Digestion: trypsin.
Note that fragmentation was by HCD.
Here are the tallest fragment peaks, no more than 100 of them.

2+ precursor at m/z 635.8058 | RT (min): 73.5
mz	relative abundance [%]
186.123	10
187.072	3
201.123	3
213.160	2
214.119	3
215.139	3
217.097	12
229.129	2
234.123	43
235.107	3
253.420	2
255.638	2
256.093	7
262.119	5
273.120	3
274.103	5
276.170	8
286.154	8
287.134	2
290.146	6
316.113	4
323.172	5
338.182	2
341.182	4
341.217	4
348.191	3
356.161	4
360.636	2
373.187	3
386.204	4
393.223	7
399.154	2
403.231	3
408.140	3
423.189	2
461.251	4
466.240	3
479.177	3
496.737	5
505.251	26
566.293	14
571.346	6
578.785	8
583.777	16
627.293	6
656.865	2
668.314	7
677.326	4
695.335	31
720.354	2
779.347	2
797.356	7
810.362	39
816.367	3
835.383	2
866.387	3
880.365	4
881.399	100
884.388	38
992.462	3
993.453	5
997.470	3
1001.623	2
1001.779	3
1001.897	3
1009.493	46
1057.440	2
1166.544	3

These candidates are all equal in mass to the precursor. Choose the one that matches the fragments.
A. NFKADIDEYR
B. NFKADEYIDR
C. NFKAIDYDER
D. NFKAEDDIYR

NFKADEYIDR (B). Ion types: b and y; matched: 9 for A, 11 for B, 7 for C and 9 for D.

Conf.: 0.99
Assignments:
| m/z | ion |
|---|---|
| 187.072 | AD internal |
| 234.123 | a2 |
| 262.119 | b2 |
| 273.120 | y2-NH3 |
| 276.170 | FK internal |
| 290.146 | y2 |
| 316.113 | ADE internal |
| 373.187 | b3-NH3 |
| 386.204 | y3-NH3 |
| 403.231 | y3 |
| 408.140 | DEY internal |
| 461.251 | b4 |
| 479.177 | ADEY internal |
| 496.737 | y8-NH3^2 |
| 505.251 | y8^2 |
| 566.293 | y4 |
| 578.785 | y9^2 |
| 627.293 | parent-NH3^2 |
| 677.326 | y5-H2O |
| 695.335 | y5 |
| 810.362 | y6 |
| 881.399 | y7 |
| 992.462 | y8-NH3 |
| 1009.493 | y8 |